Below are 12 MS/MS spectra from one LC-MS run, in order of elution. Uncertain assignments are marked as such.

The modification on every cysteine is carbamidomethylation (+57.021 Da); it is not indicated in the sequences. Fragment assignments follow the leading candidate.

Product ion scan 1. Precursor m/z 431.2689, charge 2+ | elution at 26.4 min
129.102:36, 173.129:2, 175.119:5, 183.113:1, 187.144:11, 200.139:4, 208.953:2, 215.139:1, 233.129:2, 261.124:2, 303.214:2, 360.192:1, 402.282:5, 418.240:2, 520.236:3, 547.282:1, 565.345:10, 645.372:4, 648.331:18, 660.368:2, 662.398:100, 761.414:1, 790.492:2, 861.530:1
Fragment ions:
  175.119 y1+
  303.214 y2+
  402.282 y3+
  565.345 y4+
  662.398 y5+
  790.492 y6+
  200.139 b2+
  645.372 y5-NH3+
  183.113 b2-NH3+
  861.530 parent+
  233.129 int PY-CO
  261.124 int PY
  360.192 int PYV
First choice: AKPYVKR
Assignment confidence: very high
Bonds covered: 6 of 6; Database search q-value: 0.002; Precursor neutral mass: 860.523 Da

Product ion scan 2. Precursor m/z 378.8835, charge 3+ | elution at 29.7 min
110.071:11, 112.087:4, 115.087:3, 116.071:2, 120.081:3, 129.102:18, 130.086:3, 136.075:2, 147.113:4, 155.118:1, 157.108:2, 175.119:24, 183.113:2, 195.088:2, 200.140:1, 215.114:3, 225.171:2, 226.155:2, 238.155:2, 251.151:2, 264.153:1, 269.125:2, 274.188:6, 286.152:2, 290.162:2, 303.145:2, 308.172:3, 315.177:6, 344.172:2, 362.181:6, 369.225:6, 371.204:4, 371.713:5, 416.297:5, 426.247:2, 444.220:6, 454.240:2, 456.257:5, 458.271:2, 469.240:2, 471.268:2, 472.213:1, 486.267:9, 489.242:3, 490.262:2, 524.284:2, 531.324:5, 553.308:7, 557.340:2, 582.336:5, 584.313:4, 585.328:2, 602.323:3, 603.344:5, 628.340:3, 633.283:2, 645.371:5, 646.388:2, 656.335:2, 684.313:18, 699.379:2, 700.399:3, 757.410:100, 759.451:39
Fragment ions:
  175.119 y1+
  369.225 y3+
  456.257 y4+
  553.308 y5+
  286.152 b2+
  454.240 b4+
  582.336 b5+
  157.108 y1-H2O+
  269.125 b2-NH3+
  426.247 a4+
  112.087 R-NH3 immonium
First choice: ERPAKPSPPR
Assignment confidence: moderate
Precursor neutral mass: 1133.629 Da

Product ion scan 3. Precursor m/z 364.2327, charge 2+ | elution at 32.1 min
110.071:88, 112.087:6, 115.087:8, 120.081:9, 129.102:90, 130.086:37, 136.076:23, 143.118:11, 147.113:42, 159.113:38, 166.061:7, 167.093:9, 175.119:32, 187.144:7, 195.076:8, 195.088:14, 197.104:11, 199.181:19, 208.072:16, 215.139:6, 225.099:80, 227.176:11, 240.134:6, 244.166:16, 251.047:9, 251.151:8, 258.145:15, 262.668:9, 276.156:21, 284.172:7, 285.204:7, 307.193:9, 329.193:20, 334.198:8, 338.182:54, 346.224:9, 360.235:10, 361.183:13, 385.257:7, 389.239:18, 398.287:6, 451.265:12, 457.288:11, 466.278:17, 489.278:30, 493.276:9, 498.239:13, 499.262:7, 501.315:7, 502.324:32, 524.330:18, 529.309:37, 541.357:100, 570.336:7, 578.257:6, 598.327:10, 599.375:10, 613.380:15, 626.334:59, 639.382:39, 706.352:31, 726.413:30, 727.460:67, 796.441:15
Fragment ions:
  147.113 y1+
  360.235 y3+
  457.288 y4+
  524.330 b5+
  262.668 b5++
  129.102 y1-H2O+
  130.086 y1-NH3+
  727.460 parent+
  112.087 R-NH3 immonium
First choice: KAAPRGK
Assignment confidence: low
Precursor neutral mass: 726.451 Da

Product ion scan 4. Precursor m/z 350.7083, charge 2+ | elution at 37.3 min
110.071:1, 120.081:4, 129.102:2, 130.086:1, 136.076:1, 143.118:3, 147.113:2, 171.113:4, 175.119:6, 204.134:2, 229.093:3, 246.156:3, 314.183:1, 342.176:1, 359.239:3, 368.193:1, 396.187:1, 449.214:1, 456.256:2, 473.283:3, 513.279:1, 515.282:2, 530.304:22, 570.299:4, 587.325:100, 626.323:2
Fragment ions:
  175.119 y1+
  246.156 y2+
  359.239 y3+
  473.283 y4+
  530.304 y5+
  587.325 y6+
  171.113 b2+
  342.176 b4+
  456.256 y4-NH3+
  513.279 y5-NH3+
  570.299 y6-NH3+
  143.118 a2+
  314.183 a4+
  229.093 int GGN
First choice: LGGNLAR
Assignment confidence: very high
Bonds covered: 6 of 6; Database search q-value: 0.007; Precursor neutral mass: 699.402 Da

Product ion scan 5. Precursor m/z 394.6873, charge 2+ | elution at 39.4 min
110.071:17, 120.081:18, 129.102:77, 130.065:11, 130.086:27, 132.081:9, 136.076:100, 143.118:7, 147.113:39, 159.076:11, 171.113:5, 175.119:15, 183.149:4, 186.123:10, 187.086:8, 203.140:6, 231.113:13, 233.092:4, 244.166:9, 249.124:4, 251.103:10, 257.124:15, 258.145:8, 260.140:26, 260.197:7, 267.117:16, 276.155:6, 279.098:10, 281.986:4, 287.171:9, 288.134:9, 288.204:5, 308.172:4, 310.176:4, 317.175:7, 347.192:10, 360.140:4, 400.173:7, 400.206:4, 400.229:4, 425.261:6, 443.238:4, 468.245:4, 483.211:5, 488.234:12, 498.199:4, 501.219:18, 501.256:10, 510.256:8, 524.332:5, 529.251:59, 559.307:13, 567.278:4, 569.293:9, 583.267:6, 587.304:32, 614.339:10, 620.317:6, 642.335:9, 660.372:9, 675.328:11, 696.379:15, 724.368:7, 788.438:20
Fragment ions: -
First choice: unassigned
Precursor neutral mass: 787.360 Da

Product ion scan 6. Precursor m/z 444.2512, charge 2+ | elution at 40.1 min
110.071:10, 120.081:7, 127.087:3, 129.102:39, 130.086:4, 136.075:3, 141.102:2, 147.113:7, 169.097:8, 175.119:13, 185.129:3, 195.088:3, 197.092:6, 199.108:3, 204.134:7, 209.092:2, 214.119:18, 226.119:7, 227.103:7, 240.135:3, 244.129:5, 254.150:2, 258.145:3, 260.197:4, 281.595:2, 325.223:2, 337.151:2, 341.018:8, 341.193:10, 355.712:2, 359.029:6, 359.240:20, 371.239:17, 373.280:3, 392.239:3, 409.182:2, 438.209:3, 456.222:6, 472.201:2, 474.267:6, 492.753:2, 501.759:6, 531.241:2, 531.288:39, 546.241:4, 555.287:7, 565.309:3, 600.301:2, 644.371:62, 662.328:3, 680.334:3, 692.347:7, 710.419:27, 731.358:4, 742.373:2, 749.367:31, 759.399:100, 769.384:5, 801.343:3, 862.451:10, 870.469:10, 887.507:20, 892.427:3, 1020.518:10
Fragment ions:
  175.119 y1+
  531.288 y5+
  644.371 y6+
  759.399 y7+
  244.129 b2+
  600.301 b6+
  742.373 y7-NH3+
  226.119 b2-H2O+
  227.103 b2-NH3+
First choice: KDIDAGIR
Assignment confidence: high
Bonds covered: 5 of 7; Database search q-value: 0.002; Precursor neutral mass: 886.488 Da

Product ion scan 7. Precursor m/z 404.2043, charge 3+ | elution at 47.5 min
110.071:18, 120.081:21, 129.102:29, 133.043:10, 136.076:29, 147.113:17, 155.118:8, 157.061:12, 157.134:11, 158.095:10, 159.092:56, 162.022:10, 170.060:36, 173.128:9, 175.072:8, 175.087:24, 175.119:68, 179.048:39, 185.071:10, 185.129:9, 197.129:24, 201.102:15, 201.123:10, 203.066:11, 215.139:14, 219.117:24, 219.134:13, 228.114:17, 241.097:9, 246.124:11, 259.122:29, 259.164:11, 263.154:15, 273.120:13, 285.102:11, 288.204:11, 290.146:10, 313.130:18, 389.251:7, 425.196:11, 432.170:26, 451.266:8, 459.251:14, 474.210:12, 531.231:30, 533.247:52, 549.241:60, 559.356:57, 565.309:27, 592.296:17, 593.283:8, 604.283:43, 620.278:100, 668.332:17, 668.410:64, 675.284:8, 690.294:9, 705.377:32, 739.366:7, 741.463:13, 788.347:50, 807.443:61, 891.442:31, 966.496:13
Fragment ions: -
First choice: not identified
Precursor neutral mass: 1209.591 Da

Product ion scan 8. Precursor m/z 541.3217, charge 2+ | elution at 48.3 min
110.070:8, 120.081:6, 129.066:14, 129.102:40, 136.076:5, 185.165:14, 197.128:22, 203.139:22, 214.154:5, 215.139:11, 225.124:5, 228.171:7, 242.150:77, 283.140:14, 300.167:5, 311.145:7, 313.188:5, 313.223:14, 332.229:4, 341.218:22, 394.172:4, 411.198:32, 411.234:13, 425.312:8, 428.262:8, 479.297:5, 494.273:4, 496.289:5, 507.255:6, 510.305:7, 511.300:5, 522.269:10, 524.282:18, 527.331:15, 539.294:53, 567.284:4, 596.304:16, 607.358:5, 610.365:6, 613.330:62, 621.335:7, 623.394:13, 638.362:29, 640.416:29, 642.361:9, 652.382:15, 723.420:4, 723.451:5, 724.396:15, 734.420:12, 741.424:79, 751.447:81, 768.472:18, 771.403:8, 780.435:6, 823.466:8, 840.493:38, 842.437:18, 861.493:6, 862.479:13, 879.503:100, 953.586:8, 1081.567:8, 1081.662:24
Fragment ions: -
First choice: no confident match
Precursor neutral mass: 1080.629 Da

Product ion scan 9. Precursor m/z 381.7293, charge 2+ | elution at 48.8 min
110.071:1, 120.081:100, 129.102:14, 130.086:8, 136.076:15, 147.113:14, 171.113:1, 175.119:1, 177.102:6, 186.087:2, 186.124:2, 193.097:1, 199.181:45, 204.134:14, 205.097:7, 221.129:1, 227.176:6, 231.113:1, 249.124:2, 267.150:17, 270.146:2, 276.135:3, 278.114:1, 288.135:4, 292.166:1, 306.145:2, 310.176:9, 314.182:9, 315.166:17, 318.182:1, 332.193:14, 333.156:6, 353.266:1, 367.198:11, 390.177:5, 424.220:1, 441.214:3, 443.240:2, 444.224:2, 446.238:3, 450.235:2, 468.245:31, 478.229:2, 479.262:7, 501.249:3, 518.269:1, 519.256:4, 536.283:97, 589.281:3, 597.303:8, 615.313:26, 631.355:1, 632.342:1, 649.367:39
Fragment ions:
  147.113 y1+
  204.134 y2+
  332.193 y3+
  479.262 y4+
  536.283 y5+
  649.367 y6+
  227.176 b2+
  129.102 y1-H2O+
  130.086 y1-NH3+
  186.124 y2-H2O+
  314.182 y3-H2O+
  315.166 y3-NH3+
  519.256 y5-NH3+
  632.342 y6-NH3+
  199.181 a2+
  171.113 int IG
  177.102 int GF-CO
  186.087 int QG
  205.097 int GF
  276.135 int FQ
  318.182 int IGF
  333.156 int GFQ
  390.177 int GFQG
  446.238 int IGFQ
  120.081 F immonium
First choice: IIGFQGK
Assignment confidence: high
Bonds covered: 6 of 6; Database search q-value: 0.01; Precursor neutral mass: 761.444 Da

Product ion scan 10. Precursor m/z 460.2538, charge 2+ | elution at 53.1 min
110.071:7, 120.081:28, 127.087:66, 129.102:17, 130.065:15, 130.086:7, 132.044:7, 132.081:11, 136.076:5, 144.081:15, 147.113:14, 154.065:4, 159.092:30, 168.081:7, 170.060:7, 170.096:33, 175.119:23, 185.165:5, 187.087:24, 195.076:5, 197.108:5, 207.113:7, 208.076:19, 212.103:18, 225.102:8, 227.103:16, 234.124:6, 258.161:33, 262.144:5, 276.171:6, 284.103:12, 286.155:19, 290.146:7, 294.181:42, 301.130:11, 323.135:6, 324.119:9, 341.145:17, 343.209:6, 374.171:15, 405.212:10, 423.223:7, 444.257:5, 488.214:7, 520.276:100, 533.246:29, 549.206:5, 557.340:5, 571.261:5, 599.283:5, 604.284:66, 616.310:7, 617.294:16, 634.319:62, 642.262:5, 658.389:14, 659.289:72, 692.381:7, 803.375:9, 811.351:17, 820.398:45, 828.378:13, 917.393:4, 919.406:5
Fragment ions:
  147.113 y1+
  294.181 y2+
  423.223 y3+
  520.276 y4+
  129.102 y1-H2O+
  130.086 y1-NH3+
  276.171 y2-H2O+
  405.212 y3-H2O+
  617.294 y5-H2O+
  374.171 int PEF
  120.081 F immonium
First choice: AVLDPEFK selected as M+1
Assignment confidence: low
Precursor neutral mass: 918.493 Da (M+1 peak)

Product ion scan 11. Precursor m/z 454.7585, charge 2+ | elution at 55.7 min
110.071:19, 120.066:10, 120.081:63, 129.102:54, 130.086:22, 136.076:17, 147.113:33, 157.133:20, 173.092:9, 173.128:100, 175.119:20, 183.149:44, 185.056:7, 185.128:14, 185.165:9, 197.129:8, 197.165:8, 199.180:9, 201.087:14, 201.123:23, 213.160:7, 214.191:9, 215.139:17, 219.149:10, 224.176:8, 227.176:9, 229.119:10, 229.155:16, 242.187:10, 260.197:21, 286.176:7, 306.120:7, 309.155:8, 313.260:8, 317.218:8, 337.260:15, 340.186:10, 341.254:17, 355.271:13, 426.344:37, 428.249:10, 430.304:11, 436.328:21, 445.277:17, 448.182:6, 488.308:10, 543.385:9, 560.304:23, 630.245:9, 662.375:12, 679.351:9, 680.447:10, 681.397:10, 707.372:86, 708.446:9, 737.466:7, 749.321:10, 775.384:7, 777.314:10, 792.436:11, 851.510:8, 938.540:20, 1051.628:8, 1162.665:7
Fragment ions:
  147.113 y1+
  260.197 y2+
  317.218 y3+
  430.304 y4+
  201.123 b2+
  129.102 y1-H2O+
  130.086 y1-NH3+
  242.187 y2-H2O+
  173.128 a2+
  136.076 Y immonium
First choice: TVYDLGLK
Assignment confidence: high
Bonds covered: 5 of 7; Precursor neutral mass: 907.502 Da

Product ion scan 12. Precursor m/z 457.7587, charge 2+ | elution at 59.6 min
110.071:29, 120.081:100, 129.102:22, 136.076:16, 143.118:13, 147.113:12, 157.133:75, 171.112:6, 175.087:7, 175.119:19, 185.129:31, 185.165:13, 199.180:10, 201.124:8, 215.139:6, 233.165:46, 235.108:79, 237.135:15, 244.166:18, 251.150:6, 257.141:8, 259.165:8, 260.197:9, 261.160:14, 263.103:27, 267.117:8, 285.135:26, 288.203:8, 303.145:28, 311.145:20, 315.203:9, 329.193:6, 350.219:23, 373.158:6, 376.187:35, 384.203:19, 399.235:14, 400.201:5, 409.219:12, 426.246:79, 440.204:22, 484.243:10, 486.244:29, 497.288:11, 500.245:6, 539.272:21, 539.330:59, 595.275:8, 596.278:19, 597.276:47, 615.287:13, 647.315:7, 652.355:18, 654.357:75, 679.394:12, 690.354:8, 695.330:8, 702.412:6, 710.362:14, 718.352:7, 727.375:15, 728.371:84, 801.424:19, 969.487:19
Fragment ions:
  175.119 y1+
  329.193 y3+
  426.246 y4+
  539.330 y5+
  654.357 y6+
  801.424 y7+
  261.160 b2+
  376.187 b3+
  409.219 y4-NH3+
  233.165 a2+
  120.081 F immonium
First choice: LFDLPPGR
Assignment confidence: high
Bonds covered: 6 of 7; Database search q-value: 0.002; Precursor neutral mass: 913.503 Da

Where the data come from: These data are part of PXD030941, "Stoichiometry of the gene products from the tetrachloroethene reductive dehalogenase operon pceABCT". Digestion enzyme: trypsin. Data were collected on Orbitrap Exploris 480.